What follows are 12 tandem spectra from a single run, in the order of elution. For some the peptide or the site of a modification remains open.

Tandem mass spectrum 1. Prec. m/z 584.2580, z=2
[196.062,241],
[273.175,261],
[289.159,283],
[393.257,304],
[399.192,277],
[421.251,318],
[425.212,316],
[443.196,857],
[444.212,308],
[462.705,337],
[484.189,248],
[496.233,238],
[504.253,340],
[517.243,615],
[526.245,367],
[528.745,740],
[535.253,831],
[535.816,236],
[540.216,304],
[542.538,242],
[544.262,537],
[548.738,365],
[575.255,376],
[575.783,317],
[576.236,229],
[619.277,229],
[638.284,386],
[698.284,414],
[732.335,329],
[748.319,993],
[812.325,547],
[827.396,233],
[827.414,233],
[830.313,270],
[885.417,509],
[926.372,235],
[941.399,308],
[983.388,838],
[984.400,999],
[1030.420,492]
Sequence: AIGNNSATS(+79.97)PR (65%); or AIGNNSAT(+79.97)SPR (30%)
Peak assignments, taking the likeliest candidate: 540.22 = y4, 548.74 = y10 2+, 575.26 = p-H2O 2+, 698.28 = y6, 812.33 = y7, 885.42 = y9-H3PO4, 926.37 = y8, 983.39 = y9

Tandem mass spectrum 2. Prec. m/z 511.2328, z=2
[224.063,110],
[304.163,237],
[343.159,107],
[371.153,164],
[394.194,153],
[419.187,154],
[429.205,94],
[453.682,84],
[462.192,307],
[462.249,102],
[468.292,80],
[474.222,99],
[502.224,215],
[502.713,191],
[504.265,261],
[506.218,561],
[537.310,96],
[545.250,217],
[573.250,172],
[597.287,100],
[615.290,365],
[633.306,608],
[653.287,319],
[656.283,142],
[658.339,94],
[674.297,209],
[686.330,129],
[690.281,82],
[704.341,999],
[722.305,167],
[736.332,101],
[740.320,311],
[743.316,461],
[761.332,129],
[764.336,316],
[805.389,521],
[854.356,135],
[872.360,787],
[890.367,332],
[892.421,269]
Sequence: ESTAEKDEL (99%)
Chemical formula: C41H68N10O20; Error: -9.9 ppm
Peak assignments: 371.15 = b4-H2O, 394.19 = y7-H2O 2+, 504.27 = y4, 615.29 = y5-H2O, 633.31 = y5, 686.33 = y6-H2O, 704.34 = y6, 743.32 = b7-H2O, 761.33 = b7, 805.39 = y7, 872.36 = b8-H2O, 890.37 = b8, 892.42 = y8

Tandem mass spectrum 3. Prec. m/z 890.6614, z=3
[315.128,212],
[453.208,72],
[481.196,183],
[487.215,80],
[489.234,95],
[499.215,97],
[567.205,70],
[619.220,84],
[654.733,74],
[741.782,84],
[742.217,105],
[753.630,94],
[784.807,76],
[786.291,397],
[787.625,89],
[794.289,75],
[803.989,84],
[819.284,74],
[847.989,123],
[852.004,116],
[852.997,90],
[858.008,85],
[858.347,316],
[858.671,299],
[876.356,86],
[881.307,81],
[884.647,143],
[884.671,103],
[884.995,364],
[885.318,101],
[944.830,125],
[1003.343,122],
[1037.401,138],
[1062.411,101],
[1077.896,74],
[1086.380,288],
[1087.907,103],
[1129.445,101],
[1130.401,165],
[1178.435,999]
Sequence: EGQPSPADEKGNDS(+79.97)DGEGESDDPEK via the M+1 peak (25%)
Peak assignments: 315.13 = b3, 481.20 = b5-H2O, 499.22 = b5, 858.35 = y8-H2O, 876.36 = y8, 884.67 = p-NH3 3+, 1062.41 = y10

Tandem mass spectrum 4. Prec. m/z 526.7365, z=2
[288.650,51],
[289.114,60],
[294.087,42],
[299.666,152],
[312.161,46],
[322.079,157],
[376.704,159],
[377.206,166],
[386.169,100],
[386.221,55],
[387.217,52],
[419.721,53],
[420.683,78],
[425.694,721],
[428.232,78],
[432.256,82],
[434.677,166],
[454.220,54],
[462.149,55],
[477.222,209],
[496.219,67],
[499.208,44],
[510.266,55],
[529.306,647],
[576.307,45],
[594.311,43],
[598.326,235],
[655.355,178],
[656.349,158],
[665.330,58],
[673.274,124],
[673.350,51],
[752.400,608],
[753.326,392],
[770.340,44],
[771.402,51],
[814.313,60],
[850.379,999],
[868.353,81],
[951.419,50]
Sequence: TPSAS(+79.97)PDLGK (60%)
Peak assignments: 299.67 = y6-H3PO4 2+, 529.31 = y5, 598.33 = y6-H3PO4, 951.42 = y9

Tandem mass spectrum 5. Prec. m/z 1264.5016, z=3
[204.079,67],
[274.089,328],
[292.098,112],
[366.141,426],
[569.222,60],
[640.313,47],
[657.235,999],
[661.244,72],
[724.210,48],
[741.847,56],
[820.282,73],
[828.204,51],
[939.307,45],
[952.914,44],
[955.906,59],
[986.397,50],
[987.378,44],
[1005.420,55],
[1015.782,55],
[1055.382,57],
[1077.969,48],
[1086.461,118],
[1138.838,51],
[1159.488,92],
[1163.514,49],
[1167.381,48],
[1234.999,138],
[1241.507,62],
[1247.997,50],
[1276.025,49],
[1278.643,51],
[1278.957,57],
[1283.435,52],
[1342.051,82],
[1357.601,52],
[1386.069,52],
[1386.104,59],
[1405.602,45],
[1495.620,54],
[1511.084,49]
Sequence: not identified

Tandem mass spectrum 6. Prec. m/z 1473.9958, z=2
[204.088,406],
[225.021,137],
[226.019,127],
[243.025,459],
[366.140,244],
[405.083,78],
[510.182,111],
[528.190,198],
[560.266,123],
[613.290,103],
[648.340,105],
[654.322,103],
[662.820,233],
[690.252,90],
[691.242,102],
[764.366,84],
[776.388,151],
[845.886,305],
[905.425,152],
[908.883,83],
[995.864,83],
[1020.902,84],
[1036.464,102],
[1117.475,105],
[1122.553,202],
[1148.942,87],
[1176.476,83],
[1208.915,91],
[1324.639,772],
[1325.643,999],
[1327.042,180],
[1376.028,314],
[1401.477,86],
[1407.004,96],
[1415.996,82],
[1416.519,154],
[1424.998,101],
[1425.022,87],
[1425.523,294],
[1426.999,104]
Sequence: no reliable match

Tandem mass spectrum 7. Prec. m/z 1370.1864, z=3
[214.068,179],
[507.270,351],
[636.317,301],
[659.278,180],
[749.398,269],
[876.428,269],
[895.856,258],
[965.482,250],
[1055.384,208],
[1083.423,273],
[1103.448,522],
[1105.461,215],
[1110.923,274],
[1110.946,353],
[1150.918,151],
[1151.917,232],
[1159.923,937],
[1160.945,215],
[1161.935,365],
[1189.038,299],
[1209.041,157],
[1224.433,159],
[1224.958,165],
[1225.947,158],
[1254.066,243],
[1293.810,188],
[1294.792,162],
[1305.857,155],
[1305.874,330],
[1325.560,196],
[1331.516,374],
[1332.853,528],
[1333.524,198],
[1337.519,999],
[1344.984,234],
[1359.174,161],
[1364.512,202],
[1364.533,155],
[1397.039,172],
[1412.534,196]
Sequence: no reliable match

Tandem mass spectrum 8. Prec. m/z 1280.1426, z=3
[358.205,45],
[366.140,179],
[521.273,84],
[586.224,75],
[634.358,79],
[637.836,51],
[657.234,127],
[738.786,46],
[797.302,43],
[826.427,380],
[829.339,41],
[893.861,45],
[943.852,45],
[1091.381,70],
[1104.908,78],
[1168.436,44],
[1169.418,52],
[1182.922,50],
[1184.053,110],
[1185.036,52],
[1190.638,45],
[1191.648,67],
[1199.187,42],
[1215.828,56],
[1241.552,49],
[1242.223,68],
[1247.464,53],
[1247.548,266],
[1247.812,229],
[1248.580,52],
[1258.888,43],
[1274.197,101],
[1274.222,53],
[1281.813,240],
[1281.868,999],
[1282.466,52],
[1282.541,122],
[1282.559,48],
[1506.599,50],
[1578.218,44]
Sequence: unidentified

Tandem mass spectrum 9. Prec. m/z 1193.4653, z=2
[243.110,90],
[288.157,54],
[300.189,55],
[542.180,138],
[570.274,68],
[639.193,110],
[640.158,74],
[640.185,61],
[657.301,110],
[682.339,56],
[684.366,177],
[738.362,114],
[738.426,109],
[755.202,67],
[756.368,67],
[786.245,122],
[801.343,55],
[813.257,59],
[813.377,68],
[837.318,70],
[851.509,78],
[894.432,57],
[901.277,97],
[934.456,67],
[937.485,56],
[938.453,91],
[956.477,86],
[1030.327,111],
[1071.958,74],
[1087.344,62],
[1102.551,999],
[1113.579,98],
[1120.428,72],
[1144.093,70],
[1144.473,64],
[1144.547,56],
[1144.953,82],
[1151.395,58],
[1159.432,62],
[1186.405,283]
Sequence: not identified

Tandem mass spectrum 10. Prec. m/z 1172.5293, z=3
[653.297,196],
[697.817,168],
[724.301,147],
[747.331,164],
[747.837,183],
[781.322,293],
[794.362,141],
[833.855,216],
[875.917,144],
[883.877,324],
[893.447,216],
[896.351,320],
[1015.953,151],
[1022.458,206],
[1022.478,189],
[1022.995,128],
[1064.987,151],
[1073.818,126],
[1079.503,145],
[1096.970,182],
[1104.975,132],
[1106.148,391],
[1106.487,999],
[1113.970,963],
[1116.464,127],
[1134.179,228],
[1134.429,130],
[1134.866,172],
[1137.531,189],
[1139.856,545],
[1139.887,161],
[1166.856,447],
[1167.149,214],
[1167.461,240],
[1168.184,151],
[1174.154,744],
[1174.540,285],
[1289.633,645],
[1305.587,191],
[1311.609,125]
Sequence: none found

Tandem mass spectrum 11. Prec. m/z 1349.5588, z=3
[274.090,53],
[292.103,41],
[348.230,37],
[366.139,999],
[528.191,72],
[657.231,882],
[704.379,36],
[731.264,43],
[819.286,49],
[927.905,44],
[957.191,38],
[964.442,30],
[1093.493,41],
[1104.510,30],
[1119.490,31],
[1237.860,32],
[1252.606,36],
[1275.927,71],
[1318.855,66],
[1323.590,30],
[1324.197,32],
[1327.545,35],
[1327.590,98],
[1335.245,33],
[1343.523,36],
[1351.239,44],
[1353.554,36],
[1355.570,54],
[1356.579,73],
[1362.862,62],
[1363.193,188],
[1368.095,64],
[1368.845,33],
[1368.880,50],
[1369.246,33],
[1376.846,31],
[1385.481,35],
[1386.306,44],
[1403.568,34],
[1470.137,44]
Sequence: unknown

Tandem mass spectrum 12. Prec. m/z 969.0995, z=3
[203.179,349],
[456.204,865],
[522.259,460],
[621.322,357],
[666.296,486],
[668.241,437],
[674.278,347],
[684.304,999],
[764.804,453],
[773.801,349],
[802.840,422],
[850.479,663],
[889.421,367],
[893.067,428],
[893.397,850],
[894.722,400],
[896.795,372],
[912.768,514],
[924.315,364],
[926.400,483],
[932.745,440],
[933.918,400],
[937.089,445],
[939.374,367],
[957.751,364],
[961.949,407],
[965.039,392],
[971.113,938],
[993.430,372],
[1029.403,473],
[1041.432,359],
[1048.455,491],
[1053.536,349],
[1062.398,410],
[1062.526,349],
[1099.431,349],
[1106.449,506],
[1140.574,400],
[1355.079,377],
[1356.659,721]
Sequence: VEGDTC(+57.02)SLNEFTITGS(+79.97)TYAPIGEVHK (10%); or VEGDTC(+57.02)SLNEFTITGSTY(+79.97)APIGEVHK (10%); or VEGDTC(+57.02)SLNEFTIT(+79.97)GSTYAPIGEVHK (5%)
Peak assignments, taking the likeliest candidate: 850.48 = y8, 893.07 = y24 3+, 893.40 = y24 3+ M+1

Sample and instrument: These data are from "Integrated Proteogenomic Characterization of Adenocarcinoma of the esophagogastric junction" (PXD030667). Organism(s): Homo sapiens. The proteins underwent trypsin digestion. Instrument = autoflex.